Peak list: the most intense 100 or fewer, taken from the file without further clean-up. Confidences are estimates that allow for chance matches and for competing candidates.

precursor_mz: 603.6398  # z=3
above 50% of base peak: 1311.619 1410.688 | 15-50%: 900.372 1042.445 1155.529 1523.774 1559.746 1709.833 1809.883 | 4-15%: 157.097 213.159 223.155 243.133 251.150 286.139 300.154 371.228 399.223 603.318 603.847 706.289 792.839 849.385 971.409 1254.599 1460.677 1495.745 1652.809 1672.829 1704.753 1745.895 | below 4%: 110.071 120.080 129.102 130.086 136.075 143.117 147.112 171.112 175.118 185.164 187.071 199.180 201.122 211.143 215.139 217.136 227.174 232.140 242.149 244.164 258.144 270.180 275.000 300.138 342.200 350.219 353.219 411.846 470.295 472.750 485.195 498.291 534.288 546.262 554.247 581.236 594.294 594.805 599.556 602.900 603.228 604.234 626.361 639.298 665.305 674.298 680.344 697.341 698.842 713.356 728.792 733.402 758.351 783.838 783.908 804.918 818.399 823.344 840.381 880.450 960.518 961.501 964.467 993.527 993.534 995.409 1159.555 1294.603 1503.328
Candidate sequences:
* VGELVGVLAAH[Carbamidomethyl]C[Carbamidomethyl]QGEGR	90%
Modified residues: carbamidomethylation on H11 and carbamidomethylation on C12; Calculated monoisotopic mass: 1807.8999 Da; Intensity explained: 69%; Bond coverage: 14 of 16; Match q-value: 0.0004; Protein match: Unconventional myosin-Ig (MYO1G, B0I1T2); Position in protein: 954-970; Precursor neutral mass: 1807.898 Da; Residues whose order the peaks leave open: Q13-E15
Peak assignments:
| m/z | ion |
|---|---|
| 110.071 | immonium H |
| 129.102 | a2 |
| 157.097 | b2 |
| 175.118 | y1 |
| 185.164 | internal LV-CO |
| 187.071 | internal GE |
| 213.159 | internal LV |
| 215.139 | internal EL-CO |
| 232.140 | y2 |
| 243.133 | internal EL |
| 258.144 | a3 |
| 270.180 | internal LVG |
| 286.139 | b3 |
| 300.154 | internal GEL |
| 342.200 | internal ELV |
| 371.228 | a4 |
| 399.223 | b4 |
| 470.295 | a5 |
| 498.291 | b5 |
| 546.262 | y5 |
| 706.289 | y6 |
| 818.399 | y15-NH3^2+ |
| 900.372 | y7 |
| 971.409 | y8 |
| 1042.445 | y9 |
| 1155.529 | y10 |
| 1254.599 | y11 |
| 1294.603 | y12-NH3 |
| 1311.619 | y12 |
| 1410.688 | y13 |
| 1523.774 | y14 |
| 1559.746 | b15-H2O |
| 1652.809 | y15 |
| 1709.833 | y16 |

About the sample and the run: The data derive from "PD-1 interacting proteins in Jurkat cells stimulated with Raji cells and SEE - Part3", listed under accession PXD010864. The sample derives from Homo sapiens. The proteins were cleaved with trypsin. The peptides were measured on Orbitrap Fusion Lumos. Fragment peaks have been charge-reduced to 1+ wherever their charge could be determined.